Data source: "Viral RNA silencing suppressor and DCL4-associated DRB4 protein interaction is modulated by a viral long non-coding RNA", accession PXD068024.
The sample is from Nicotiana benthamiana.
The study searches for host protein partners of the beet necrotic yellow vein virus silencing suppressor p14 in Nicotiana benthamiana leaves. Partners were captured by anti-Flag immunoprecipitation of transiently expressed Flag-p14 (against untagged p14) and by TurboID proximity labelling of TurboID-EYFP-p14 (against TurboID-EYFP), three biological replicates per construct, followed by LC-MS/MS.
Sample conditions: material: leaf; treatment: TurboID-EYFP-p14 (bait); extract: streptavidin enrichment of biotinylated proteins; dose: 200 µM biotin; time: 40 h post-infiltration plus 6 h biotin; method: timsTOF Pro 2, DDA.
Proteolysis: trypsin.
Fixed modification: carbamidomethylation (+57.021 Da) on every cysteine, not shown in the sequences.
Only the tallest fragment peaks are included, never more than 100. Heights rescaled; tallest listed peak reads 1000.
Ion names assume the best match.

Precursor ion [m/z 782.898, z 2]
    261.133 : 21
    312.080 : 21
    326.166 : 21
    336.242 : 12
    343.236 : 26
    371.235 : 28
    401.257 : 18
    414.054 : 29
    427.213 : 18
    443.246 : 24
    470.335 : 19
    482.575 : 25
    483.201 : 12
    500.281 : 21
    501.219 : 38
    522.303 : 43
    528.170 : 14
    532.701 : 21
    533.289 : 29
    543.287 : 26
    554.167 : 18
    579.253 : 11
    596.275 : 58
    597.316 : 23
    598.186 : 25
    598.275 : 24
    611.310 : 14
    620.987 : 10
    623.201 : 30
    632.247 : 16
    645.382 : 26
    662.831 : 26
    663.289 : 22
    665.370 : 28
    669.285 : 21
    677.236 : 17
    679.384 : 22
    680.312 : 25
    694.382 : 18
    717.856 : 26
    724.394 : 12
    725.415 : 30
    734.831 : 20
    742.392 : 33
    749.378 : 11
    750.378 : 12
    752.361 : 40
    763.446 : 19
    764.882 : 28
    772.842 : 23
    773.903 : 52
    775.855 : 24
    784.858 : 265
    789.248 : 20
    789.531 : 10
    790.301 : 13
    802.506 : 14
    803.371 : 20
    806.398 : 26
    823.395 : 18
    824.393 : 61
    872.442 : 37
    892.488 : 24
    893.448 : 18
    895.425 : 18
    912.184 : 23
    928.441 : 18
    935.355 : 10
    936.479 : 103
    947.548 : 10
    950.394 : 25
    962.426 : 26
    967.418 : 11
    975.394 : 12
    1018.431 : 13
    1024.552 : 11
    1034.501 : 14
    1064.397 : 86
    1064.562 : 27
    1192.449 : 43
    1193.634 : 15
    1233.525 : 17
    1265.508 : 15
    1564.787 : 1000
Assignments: y4 (522.303) | y7 +EGD (823.395) | y8 +I (936.479) | y9 +K (1064.562) | y10 +E (1193.634) | y10++ (597.316) | b4 (501.219) | b6 +KI (742.392) | b4-H2O (483.201) | b5-H2O (611.310) | b6-H2O (724.394) | b7-H2O++ (427.213) | p-H2O++ (773.903) | p (1564.787)
Possible sequences: {"LEEEKIEGDSFIR": "good"}
Modifications: none; Cleavages seen: 5 of 12